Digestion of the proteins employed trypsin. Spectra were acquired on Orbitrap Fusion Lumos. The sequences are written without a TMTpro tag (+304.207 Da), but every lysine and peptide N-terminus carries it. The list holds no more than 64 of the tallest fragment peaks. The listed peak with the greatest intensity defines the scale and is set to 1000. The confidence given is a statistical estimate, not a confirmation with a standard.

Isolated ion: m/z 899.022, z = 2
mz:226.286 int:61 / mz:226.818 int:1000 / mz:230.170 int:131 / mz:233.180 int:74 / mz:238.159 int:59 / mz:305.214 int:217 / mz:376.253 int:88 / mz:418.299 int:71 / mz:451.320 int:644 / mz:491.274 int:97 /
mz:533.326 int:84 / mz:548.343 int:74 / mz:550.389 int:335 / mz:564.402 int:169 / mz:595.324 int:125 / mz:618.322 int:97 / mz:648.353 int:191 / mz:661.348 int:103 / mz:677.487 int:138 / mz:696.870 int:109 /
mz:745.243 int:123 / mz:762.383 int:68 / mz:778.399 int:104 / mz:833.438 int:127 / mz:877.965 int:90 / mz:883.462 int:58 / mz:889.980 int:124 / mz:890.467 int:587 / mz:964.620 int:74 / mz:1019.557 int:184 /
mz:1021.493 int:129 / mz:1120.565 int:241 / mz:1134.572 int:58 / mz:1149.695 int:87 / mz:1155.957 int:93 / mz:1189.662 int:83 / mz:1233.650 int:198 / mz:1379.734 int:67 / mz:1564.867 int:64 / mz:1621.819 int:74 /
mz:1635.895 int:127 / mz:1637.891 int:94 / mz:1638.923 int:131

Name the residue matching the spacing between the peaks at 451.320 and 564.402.
The gap is 113.082, which matches leucine or isoleucine (L/I), residue mass 113.084.

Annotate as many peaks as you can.
| m/z | ion |
|---|---|
| 305.214 | intact tag |
| 418.299 | b1 |
| 451.320 | y1 |
| 533.326 | b2 |
| 564.402 | y2 |
| 648.353 | b3 |
| 677.487 | y3 |
| 833.438 | b5 |
| 964.620 | y6 |
| 1021.493 | b7 |
| 1120.565 | b8 |
| 1149.695 | y8 |
| 1233.650 | b9 |

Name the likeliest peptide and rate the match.
IDDGQMGVILK
Estimated confidence: very high
Other candidates: none found

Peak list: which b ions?
b1, b2, b3, b5, b7, b8 and b9.